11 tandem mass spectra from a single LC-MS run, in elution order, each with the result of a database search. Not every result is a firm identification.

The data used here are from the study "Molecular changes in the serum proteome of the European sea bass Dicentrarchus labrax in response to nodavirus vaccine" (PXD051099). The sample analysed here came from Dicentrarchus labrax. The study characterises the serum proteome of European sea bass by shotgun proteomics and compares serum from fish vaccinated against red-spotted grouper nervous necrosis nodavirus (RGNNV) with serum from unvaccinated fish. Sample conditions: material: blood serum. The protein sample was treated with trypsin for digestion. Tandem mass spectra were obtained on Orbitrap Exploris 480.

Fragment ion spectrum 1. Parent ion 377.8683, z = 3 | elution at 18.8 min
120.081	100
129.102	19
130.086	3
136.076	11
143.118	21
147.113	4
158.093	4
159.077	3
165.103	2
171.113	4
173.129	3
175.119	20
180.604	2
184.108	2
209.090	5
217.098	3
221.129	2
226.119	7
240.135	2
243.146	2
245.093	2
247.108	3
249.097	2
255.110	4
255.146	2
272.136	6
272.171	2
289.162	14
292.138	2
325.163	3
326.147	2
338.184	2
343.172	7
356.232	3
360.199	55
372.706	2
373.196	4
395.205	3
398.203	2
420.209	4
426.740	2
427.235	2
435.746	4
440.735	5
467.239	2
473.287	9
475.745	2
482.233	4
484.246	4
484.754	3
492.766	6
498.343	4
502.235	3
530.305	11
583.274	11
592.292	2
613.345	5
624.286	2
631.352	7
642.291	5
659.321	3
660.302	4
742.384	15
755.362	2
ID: FNKE[Dehydrated]TGLANR
How sure: 0.45
Not ruled out: FNKET[Dehydrated]GLANR - 0.40
Interpreted peaks for the leading candidate: immonium F 120.081, int GL-28 143.118, y_1-17 158.093, int TG 159.077, int GL 171.113, y_1 175.119, y_3(2+) 180.604, int KE[Dehydrated] 240.135, int NK 243.146, b_2-17 245.093, y_2-17 272.136, y_2 289.162, y_3-17 343.172, y_3 360.199, int KE[Dehydrated]TG 398.203, y_8-18(2+) 426.740, y_8-17(2+) 427.235, y_8(2+) 435.746, y_4 473.287, y_9-17(2+) 484.246, y_9(2+) 492.766, y_5 530.305, y_6-18 613.345, y_6 631.352, b_6-17 642.291, b_6 659.321, y_7 742.384, b_7-17 755.362

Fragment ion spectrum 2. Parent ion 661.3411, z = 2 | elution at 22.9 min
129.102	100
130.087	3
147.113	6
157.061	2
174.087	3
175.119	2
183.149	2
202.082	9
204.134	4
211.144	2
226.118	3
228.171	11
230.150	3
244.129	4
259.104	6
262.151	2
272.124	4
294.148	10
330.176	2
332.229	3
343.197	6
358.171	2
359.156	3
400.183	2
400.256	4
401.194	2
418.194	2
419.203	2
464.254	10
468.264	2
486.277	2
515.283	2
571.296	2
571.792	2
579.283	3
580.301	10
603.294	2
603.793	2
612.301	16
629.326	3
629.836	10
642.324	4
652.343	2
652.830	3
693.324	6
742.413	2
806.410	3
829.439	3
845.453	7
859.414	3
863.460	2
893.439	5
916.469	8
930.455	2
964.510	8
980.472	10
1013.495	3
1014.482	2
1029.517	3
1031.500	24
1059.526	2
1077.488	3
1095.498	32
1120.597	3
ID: NSGVTW[Oxidation]DTLKGK
How sure: 0.70
Not ruled out: none close
Interpreted peaks: y_1-18 129.102, y_1-17 130.087, y_1 147.113, a_2 174.087, b_2 202.082, y_2 204.134, b_3 259.104, a_4 330.176, y_3 332.229, b_4 358.171, b_11-18(2+) 579.283, precursor-17(2+) 652.830, y_7-18 845.453, y_7 863.460, y_8 964.510, y_10 1120.597

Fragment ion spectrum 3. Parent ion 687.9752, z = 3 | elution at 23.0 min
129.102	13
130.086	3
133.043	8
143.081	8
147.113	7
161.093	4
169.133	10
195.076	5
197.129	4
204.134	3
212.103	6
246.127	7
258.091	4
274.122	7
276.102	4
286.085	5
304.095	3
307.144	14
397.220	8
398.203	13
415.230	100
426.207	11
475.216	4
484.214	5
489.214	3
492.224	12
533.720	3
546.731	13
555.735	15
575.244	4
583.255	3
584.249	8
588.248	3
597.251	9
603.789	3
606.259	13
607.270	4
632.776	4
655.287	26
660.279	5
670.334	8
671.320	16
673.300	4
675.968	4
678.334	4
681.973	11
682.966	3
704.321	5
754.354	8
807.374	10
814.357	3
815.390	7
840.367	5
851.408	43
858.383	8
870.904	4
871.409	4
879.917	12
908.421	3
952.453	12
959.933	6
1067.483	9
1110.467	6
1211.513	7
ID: [Acetyl]-TC[Carbamidomethyl]EARPTHDTPVYGQC[Carbamidomethyl]K
How sure: 0.90
Not ruled out: none close
Interpreted peaks: y_1-18 129.102, y_1-17 130.086, immonium C(cam) 133.043, y_1 147.113, int PV-28 169.133, int PV 197.129, a_2 276.102, b_2-18 286.085, b_2 304.095, y_2 307.144, y_7(2+) 426.207, b_8-18(2+) 489.214, y_4 492.224, b_9-18(2+) 546.731, b_9(2+) 555.735, b_10-18(2+) 597.251, b_10(2+) 606.259, y_5 655.287, b_5 660.279, precursor-18(3+) 681.973, b_12(2+) 704.321, y_6 754.354, b_14(2+) 814.357, y_14(2+) 815.390, b_7-18 840.367, y_7 851.408, b_7 858.383, y_15-18(2+) 870.904, y_15-17(2+) 871.409, y_15(2+) 879.917, y_8 952.453, y_16(2+) 959.933, y_9 1067.483, b_9 1110.467, b_10 1211.513

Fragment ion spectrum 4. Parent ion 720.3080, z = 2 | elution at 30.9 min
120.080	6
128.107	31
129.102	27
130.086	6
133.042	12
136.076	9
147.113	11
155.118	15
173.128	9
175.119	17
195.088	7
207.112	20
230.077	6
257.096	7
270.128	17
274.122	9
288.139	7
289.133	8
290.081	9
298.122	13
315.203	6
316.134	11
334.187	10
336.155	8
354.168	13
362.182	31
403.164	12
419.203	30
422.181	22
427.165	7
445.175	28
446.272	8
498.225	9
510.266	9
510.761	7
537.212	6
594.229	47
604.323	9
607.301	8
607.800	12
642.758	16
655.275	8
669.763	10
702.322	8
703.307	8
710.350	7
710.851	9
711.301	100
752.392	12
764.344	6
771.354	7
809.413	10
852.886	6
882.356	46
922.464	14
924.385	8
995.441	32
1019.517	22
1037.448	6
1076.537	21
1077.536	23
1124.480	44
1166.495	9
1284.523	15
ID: [Acetyl]-LC[Carbamidomethyl]ELC[Carbamidomethyl]KGDC[Carbamidomethyl]SR
How sure: 0.85
Not ruled out: none close
Interpreted peaks: a_1 128.107, immonium C(cam) 133.042, y_1 175.119, int LC[Carbamidomethyl] 274.122, a_2 288.139, int C[Carbamidomethyl]K 289.133, int C[Carbamidomethyl]E 290.081, b_2-18 298.122, b_2 316.134, int C[Carbamidomethyl]EL 403.164, y_3 422.181, b_3-18 427.165, b_3 445.175, y_8(2+) 498.225, y_4 537.212, y_5 594.229, y_10(2+) 642.758, precursor-18(2+) 711.301, y_7 882.356, y_8 995.441, y_9 1124.480, y_10 1284.523

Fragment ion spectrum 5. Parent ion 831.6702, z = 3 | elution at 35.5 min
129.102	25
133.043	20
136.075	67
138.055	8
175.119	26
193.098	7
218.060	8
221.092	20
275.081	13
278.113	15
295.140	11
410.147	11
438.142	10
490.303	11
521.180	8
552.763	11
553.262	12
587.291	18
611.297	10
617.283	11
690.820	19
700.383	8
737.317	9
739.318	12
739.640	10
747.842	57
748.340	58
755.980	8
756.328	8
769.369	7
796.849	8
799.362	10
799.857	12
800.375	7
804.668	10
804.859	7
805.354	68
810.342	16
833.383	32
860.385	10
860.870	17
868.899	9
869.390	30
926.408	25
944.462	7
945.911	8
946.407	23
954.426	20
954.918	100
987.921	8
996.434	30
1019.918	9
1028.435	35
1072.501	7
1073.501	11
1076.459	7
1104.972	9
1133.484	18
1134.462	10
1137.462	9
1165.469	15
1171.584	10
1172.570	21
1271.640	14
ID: YGGC[Carbamidomethyl]M[Oxidation]GNQN[Deamidated]NFENEREC[Carbamidomethyl]LQR
How sure: 0.65
Not ruled out: YGGC[Carbamidomethyl]M[Oxidation]GN[Deamidated]QNNFENEREC[Carbamidomethyl]LQR - 0.10; YGGC[Carbamidomethyl]M[Oxidation]GNQNN[Deamidated]FENEREC[Carbamidomethyl]LQR - 0.10; YGGC[Carbamidomethyl]M[Oxidation]GNQ[Deamidated]NNFENEREC[Carbamidomethyl]LQR - 0.10
Interpreted peaks for the leading candidate: immonium C(cam) 133.043, immonium Y 136.075, y_1 175.119, a_2 193.098, int GC[Carbamidomethyl] 218.060, b_2 221.092, int GGC[Carbamidomethyl] 275.081, b_3 278.113, a_4 410.147, b_4 438.142, b_5-64 521.180, y_8(2+) 552.763, y_8(2+) M+1 553.262, y_9(2+) 617.283, y_10(2+) 690.820, y_11(2+) 747.842, y_11(2+) M+1 748.340, y_12-17(2+) 796.849, y_12(2+) 805.354, precursor-64(3+) 810.342, y_13-18(2+) 860.385, y_13-17(2+) 860.870, y_13(2+) 869.390, y_14(2+) 926.408, y_15-18(2+) 945.911, y_15-17(2+) 946.407, y_15(2+) 954.918, y_16-64(2+) 996.434, y_16-17(2+) 1019.918, y_16(2+) 1028.435, y_19(2+) 1165.469

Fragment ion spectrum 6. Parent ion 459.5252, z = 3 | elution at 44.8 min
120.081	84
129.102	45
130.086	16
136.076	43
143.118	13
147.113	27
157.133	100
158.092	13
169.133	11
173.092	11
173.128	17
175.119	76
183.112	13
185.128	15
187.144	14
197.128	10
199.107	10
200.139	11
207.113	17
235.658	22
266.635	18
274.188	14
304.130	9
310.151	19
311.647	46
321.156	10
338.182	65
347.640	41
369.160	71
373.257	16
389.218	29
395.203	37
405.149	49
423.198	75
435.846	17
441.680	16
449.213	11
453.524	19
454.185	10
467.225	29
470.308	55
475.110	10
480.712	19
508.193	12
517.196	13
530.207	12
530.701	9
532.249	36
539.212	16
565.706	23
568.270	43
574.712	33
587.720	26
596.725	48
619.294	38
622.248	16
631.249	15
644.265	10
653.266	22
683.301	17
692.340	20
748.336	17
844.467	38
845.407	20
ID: ALDQLDDTEYR, carrying a calcium ion in place of two protons (+37.947 Da) at an undetermined site
How sure: 0.90
Not ruled out: none close
Interpreted peaks: immonium Y 136.076, a_2 157.133, y_1-17 158.092, y_1 175.119, b_2 185.128, y_2-17 321.156, y_2 338.182, y_10(3+) 435.846, y_3-18 449.213, precursor-18(3+) 453.524, y_3 467.225, y_8-18(2+) 530.207, y_8-17(2+) 530.701, y_8(2+) 539.212, y_4 568.270, y_9-18(2+) 587.720, y_9(2+) 596.725, y_10-18(2+) 644.265, y_10(2+) 653.266, y_5 683.301

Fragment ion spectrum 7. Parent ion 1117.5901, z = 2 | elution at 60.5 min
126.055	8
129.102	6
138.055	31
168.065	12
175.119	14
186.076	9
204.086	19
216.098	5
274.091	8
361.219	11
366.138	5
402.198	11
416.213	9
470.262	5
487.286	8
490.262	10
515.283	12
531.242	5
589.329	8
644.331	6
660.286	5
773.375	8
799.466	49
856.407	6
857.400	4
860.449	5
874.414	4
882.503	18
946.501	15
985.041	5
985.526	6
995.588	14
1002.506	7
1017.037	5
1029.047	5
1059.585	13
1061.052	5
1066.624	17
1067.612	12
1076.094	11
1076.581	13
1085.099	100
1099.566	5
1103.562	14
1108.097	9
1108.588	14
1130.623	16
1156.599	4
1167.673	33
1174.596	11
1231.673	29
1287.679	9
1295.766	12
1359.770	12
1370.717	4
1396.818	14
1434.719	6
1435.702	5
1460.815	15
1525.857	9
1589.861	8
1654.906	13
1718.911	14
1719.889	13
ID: ISTNVEETKTALM[Oxidation]PIVESVR as its M+1 isotope
How sure: 0.99
Not ruled out: none close
Interpreted peaks: y_1 175.119, int TN 216.098, y_3 361.219, int STNV 402.198, b_4 416.213, a_5 487.286, y_4 490.262, b_5 515.283, y_5 589.329, b_6 644.331, b_7 773.375, y_7 799.466, b_8-18 856.407, b_8 874.414, y_8-64 882.503, y_8 946.501, y_9-64 995.588, b_9 1002.506, y_18(2+) 1017.037, y_9 1059.585, y_10-64 1066.624, precursor-64(2+) 1085.099, b_10 1103.562, precursor-18(2+) 1108.097, precursor-17(2+) 1108.588, y_10 1130.623, b_11-18 1156.599, y_11-64 1167.673, b_11 1174.596, y_11 1231.673, b_12 1287.679, y_12-64 1295.766, y_12 1359.770, b_13-64 1370.717, y_13-64 1396.818, b_13 1434.719, y_13 1460.815, y_14-64 1525.857, y_14 1589.861, y_15-64 1654.906, y_15 1718.911

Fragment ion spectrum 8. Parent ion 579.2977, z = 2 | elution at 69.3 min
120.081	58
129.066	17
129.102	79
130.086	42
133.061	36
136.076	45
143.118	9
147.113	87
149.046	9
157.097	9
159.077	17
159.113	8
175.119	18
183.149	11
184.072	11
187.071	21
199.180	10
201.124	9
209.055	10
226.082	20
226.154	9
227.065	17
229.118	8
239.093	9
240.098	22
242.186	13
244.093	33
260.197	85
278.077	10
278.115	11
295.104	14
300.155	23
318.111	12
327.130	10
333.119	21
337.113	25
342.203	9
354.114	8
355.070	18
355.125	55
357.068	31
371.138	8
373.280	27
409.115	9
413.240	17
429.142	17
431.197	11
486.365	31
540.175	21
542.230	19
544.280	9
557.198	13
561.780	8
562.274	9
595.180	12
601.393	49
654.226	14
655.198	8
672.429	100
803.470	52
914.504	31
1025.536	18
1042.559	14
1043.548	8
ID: DQQ[Ammonia-loss]MADLILK
How sure: 0.75
Not ruled out: none close
Interpreted peaks: y_1-18 129.102, y_1-17 130.086, y_1 147.113, int AD-28 159.077, int AD 187.071, int DL-28 201.124, b_2-18 226.082, b_2-17 227.065, int DL 229.118, int QQ[Ammonia-loss] 240.098, y_2-18 242.186, b_2 244.093, y_2 260.197, int ADL 300.155, int MAD 318.111, a_3 327.130, b_3-18 337.113, int DLI 342.203, b_3 355.125, int QQ[Ammonia-loss]M 371.138, y_3 373.280, int ADLI 413.240, int Q[Ammonia-loss]MAD 429.142, int MADL 431.197, y_4 486.365, b_5-17 540.175, b_5 557.198, y_5 601.393, b_6-17 655.198, y_6 672.429, y_7 803.470, y_8 914.504, y_9-17 1025.536, y_9 1042.559

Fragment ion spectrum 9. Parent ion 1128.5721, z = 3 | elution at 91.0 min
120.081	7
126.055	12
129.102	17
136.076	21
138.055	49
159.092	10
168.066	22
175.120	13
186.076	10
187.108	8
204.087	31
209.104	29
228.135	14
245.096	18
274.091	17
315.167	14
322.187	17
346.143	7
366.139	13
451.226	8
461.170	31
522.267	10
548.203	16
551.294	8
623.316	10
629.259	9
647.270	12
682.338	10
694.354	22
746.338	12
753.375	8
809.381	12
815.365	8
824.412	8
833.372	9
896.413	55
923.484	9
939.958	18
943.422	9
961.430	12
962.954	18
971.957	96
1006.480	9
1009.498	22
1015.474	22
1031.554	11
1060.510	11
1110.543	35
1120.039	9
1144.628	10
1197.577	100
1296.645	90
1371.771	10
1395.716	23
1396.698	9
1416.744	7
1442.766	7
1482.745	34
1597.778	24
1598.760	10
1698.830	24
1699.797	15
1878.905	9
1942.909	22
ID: AHGATIMAAVGDAVGKM[Oxidation]DDLAGGLISLSELHAFK as its M+1 isotope
How sure: 0.90
Not ruled out: none close
Interpreted peaks: immonium F 120.081, y_1-18 129.102, b_2 209.104, b_6 551.294, b_7 682.338, b_8 753.375, b_9 824.412, b_10 923.484, b_21(2+) 1006.480, y_9 1031.554, b_24(2+) 1120.039, y_10 1144.628, y_13 1371.771, y_28(2+) 1416.744, b_17 1597.778

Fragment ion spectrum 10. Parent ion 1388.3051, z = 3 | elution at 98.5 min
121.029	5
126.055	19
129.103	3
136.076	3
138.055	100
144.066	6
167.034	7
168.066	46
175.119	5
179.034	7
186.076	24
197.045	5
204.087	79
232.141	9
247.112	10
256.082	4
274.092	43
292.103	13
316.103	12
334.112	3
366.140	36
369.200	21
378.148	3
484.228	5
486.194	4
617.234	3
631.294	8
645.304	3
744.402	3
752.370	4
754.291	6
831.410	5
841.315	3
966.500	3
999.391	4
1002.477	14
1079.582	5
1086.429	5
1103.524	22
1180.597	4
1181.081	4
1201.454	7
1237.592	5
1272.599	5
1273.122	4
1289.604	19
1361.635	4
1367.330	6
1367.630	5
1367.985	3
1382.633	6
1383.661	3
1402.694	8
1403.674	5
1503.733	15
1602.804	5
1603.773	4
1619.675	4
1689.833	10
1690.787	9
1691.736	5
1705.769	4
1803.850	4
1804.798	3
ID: DNQQMHSSASNGM[Oxidation]TLALEQGDQLSVTLWTGNSIFDHGR as its M+1 isotope
How sure: 0.50
Not ruled out: DNQQMHSSASN[Deamidated]GM[Oxidation]TLALEQGDQLSVTLWTGNSIFDHGR - 0.35; DNQQMHSSASNGM[Oxidation]TLALEQGDQ[Deamidated]LSVTLWTGNSIFDHGR - 0.05
Interpreted peaks for the leading candidate: y_1 175.119, y_2 232.141, y_3 369.200, y_4 484.228, b_4 486.194, b_5 617.234, y_5 631.294, y_11(2+) 645.304, y_13(2+) 752.370, b_6 754.291, y_7 831.410, b_9 999.391, y_9 1002.477, b_10 1086.429, y_10 1103.524, y_11 1289.604, y_12 1402.694, y_13 1503.733, y_14 1602.804, y_15 1689.833

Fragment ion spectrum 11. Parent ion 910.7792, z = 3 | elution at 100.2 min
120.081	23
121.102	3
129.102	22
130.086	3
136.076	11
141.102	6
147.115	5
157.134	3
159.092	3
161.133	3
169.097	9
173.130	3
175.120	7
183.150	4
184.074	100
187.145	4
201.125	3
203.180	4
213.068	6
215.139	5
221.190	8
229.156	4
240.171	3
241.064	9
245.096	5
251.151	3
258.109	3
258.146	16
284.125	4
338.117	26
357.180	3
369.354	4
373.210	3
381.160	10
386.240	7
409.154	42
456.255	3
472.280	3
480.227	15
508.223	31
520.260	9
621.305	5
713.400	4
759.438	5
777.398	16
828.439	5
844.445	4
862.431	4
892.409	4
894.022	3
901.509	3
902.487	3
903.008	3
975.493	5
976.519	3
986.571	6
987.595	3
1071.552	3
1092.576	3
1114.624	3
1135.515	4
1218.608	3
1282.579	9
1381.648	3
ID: C[Pyro-carbamidomethyl]PPAVIGTTLVEQVFNEDPM[Oxidation]FKPAA
How sure: 0.70
Not ruled out: none close
Interpreted peaks: immonium F 120.081, a_2 213.068, b_2 241.064, y_3 258.146, b_3 338.117, int VEQ 357.180, int IGTT 373.210, a_4 381.160, y_4 386.240, b_4 409.154, a_5 480.227, b_5 508.223, int PM[Oxidation]FK 520.260, b_6 621.305, y_7-64 713.400, y_7 777.398, b_10-18 975.493, b_11 1092.576, y_10 1135.515, y_11 1282.579, y_12 1381.648